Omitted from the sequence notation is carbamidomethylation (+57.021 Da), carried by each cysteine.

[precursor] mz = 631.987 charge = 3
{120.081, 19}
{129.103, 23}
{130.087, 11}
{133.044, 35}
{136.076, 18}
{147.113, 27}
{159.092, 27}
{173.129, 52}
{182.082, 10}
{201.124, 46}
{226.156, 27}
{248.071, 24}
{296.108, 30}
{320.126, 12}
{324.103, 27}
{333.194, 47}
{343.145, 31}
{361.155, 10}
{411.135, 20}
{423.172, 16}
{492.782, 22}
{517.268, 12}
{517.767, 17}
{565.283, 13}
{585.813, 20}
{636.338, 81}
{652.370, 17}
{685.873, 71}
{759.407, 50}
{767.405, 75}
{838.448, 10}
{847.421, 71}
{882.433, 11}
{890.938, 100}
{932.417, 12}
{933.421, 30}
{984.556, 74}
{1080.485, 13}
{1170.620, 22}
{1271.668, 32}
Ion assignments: y1 +K = 147.113; y2 +W = 333.194; y6 = 759.407; y8 +PK = 984.556; y8^2 = 492.782; y10 +GE = 1170.620; y10^2 = 585.813; y11 +T = 1271.668; y11^2 = 636.338; y12^2 +V = 685.873; y13^2 +Y = 767.405; y14^2 +C = 847.421; y14^3 = 565.283; y15^2 +S = 890.938; b2 +LS = 201.124; b3 +C = 361.155; y1-18 = 129.103; y1-17 = 130.087; b3-18 = 343.145; a2 = 173.129; internal PK = 226.156; internal SC = 248.071; internal CY-28 = 296.108; internal CY = 324.103; internal SCY = 411.135; internal CYV = 423.172; internal PKPETV = 652.370; imm C(cam) = 133.044; imm Y = 136.076; imm W = 159.092
Assignment: LSCYVTGEPKPETVWK
Estimated confidence: 0.99
Alternatives: none
Elemental formula: C86H132N20O26S | Monoisotopic mass: 1892.9342 Da | Bond coverage: 10 of 15 | Source protein: Obscurin (OBSCN, Q5VST9) | Protein positions: 257-272 | Taxon: Homo sapiens | Neutral mass: 1892.939 Da

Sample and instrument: The biological source of the sample is Homo sapiens. The protein sample was treated with trypsin for digestion. Fragmentation type: HCD.